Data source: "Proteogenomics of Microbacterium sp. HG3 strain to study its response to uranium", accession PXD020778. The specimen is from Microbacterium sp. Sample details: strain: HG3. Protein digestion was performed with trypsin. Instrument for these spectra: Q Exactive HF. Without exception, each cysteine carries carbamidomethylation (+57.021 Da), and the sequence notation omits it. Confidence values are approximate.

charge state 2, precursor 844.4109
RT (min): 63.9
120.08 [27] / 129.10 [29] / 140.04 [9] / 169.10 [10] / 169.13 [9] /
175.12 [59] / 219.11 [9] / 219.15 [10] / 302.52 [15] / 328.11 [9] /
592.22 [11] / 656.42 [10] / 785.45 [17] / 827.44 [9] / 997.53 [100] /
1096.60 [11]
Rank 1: DTEVM[Oxidation]VPDEPAVTIR (0.90)
Modified residues: oxidation on M5
Molecular formula: C71H118N18O27S
Mass error: -3.7 ppm
Explained intensity: 66%
Bond coverage: 5 of 14
Assignments:
y1 175.12
y6 656.42
y7 785.45
y9 997.53
y10 1096.60
b5 592.22
b3-H2O 328.11
internal PA 169.10